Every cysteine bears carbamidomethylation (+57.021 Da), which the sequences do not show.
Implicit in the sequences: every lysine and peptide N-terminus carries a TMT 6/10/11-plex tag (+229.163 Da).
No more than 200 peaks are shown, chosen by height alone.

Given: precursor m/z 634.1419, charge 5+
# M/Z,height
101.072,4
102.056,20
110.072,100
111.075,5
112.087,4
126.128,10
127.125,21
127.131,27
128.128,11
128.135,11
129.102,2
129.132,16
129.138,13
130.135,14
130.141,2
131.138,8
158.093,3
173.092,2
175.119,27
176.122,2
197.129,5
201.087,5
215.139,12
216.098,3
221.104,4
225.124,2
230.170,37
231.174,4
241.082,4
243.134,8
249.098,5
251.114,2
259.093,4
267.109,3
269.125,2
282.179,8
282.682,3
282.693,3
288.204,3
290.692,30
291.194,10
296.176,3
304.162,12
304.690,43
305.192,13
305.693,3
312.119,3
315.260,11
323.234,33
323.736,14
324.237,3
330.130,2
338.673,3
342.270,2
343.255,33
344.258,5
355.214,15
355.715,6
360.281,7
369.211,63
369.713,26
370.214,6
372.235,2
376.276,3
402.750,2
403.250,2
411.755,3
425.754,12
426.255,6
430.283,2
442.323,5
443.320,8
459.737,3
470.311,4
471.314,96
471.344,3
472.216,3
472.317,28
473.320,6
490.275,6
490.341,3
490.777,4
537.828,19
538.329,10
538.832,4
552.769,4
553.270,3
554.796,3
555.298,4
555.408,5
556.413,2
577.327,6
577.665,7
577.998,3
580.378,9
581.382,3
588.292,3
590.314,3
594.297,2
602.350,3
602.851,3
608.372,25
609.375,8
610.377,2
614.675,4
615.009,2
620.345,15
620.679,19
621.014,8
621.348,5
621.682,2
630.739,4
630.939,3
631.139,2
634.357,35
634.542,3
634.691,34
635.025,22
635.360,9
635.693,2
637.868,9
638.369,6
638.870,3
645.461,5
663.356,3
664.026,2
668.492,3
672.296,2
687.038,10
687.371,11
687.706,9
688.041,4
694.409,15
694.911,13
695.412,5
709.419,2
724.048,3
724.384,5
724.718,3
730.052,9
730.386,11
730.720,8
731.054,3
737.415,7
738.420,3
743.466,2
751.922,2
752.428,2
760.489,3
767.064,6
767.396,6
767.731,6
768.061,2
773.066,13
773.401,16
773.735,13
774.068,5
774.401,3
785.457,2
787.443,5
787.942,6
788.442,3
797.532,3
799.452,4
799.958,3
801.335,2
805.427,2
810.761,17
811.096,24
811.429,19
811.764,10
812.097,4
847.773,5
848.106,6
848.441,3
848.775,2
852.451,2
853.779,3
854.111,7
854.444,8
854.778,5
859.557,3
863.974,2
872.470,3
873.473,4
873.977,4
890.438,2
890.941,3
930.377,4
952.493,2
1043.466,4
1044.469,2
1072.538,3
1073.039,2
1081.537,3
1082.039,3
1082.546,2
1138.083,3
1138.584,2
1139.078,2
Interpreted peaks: y1 +R 175.12, y2 +L 288.20, y3 +K 645.46, y3²⁺ 323.23, y4 +N[Deamidated] 760.49, y5 +V 859.56, y5²⁺ 430.28, y7²⁺ +SQ 537.83, y8²⁺ +E 602.35, y9²⁺ +A 637.87, y10²⁺ +I 694.41, y11²⁺ +D 751.92, y12²⁺ +A 787.44, y13³⁺ +R 577.33, y14³⁺ +E 620.35, y15³⁺ +E 663.36, y16³⁺ +A 687.04, y17³⁺ +E 730.05, y18³⁺ +E 773.07, y19³⁺ +L 810.76, y20³⁺ +E 853.78, b1 +I 343.26, b2 +Q 471.31, b3 +H 608.37, b3²⁺ 304.69, b4 +E 737.42, b4²⁺ 369.21, b5²⁺ +L 425.75, b6²⁺ +E 490.28, b7²⁺ +E 554.80, b8²⁺ +A 590.31, b13²⁺ 890.44, y1-NH3 158.09, y4-NH3 743.47, y4-NH3²⁺ 372.24, b3-NH3²⁺ 296.18, b17-H2O²⁺ 1081.54, a1 315.26, a2 443.32, a3 580.38, a4 709.42, prec-NH3⁵⁺ 630.74, int. EA-CO 173.09, int. EA 201.09, int. EL-CO 215.14, int. SQ 216.10, int. EL-H2O 225.12, int. EE-H2O 241.08, int. EL 243.13, int. HE-H2O 249.10, int. EE 259.09, int. HE 267.11, int. EEA-H2O 312.12, int. EEA 330.13, int. ERAD 472.22, immonium Q 101.07, immonium E 102.06, immonium H 110.07, immonium R-NH3 112.09, whole tag 230.17, reporter ion 126.13, reporter ion 127.13, reporter ion 127.13, reporter ion 128.13, reporter ion 128.14, reporter ion 129.13, reporter ion 129.14, reporter ion 130.14, reporter ion 130.14, reporter ion 131.14, immonium H+i 111.08, y1+i 176.12, whole tag+i 231.17, b3²⁺+i 305.19, b3²⁺+2i 305.69, y3²⁺+i 323.74, y3²⁺+2i 324.24, b1+i 344.26, b4²⁺+i 369.71, b4²⁺+2i 370.21, b5²⁺+i 426.26, b2+i 472.32, b2+2i 473.32, b6²⁺+i 490.78, y7²⁺+i 538.33, y7²⁺+2i 538.83, b7²⁺+i 555.30, y13³⁺+i 577.67, y13³⁺+2i 578.00, a3+i 581.38, y8²⁺+i 602.85, b3+i 609.38, b3+2i 610.38, y14³⁺+i 620.68, y14³⁺+2i 621.01, y14³⁺+3i 621.35, prec-NH3⁵⁺+i 630.94, prec-NH3⁵⁺+2i 631.14, y9²⁺+i 638.37, y9²⁺+2i 638.87, y16³⁺+i 687.37, y16³⁺+2i 687.71, y16³⁺+3i 688.04, y10²⁺+i 694.91, y10²⁺+2i 695.41, y17³⁺+i 730.39, y17³⁺+2i 730.72, y17³⁺+3i 731.05, b4+i 738.42, y11²⁺+i 752.43, y18³⁺+i 773.40, y18³⁺+2i 773.74, y18³⁺+3i 774.07, y12²⁺+i 787.94, y12²⁺+2i 788.44, y19³⁺+i 811.10, y19³⁺+2i 811.43, y19³⁺+3i 811.76, y20³⁺+i 854.11, y20³⁺+2i 854.44, y20³⁺+3i 854.78, b13²⁺+i 890.94, b17-H2O²⁺+i 1082.04, b17-H2O²⁺+2i 1082.55
Peptide candidates:
1. IQHELEEAEERADIAESQVN[Deamidated]KLR, probability 50%
2. LQHELEEAEERADIAESQVN[Deamidated]KLR, probability 50%
Observed mass: 3165.673 Da

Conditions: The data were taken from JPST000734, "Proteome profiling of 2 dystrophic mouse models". Sample source (organism): Mus musculus. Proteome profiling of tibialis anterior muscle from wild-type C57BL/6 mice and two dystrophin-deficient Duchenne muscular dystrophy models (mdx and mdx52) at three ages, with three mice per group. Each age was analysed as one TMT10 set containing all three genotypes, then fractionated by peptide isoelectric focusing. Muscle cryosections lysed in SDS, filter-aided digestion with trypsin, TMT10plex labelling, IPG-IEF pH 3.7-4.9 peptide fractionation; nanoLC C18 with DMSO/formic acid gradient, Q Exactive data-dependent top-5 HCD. The sample: strain: C57BL/6 background; material: tibialis anterior muscle; health: mixed: healthy and Duchenne muscular dystrophy models; time: 16 weeks of age; multiplexed genotypes: wild type, mdx, mdx52 (3 mice each); fraction: IEF fraction 44. The proteins underwent trypsin digestion. Fragmentation: HCD; instrument: Q Exactive.